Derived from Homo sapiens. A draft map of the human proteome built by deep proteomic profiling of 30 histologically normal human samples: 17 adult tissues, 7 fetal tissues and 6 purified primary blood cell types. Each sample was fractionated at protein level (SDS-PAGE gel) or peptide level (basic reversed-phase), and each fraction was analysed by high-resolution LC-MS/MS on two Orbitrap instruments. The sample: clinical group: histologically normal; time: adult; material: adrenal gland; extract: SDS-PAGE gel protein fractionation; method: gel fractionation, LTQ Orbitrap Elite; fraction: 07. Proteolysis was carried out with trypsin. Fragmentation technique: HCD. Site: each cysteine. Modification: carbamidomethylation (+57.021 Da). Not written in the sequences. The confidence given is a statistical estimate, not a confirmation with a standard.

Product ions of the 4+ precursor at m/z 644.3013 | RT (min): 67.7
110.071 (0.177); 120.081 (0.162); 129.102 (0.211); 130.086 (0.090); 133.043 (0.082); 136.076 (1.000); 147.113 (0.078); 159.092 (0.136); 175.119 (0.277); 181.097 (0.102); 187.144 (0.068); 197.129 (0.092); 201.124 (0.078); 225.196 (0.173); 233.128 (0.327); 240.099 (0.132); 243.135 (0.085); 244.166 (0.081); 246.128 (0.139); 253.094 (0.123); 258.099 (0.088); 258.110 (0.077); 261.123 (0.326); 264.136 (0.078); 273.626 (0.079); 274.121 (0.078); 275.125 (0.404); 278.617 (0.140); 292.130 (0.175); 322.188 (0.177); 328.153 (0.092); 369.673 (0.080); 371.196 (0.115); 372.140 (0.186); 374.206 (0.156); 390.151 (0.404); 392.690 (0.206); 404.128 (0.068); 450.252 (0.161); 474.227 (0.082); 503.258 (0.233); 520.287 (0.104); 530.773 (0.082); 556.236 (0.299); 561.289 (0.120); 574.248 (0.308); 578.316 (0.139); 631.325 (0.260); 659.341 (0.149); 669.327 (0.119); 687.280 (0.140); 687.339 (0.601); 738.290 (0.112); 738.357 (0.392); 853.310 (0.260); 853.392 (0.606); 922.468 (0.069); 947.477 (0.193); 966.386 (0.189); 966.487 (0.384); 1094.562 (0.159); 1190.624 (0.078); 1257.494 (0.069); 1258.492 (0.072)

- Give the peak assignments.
  136.08 imm Y, 275.13 b2, 390.15 b3, 574.25 b5, 556.24 b5-H2O, 175.12 y1, 392.69 b7++, 372.14 b3-H2O, 322.19 y2, 110.07 imm H, 120.08 imm F, 450.25 y3, 278.62 b5-H2O++, 578.32 y4, 561.29 y4-NH3, 669.33 b6-H2O, 371.20 internal LEQ, 530.77 b9++, 133.04 imm C(cam), 474.23 b8++, 369.67 y5++, 404.13 internal DCQ

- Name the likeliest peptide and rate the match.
  HHDPSLPYLEQYQIDCQQFR
Confidence: 0.99

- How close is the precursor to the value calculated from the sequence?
  Since the calculated m/z is 644.3012, the error works out to +0.1 ppm.

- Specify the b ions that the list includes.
  b2, b3, b5, b7, b8 and b9.

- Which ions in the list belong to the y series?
  y1, y2, y3, y4 and y5.

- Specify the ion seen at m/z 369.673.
  The ion observed at m/z 369.673 is y5++. It represents the last 5 residues (CQQFR), charge 2+.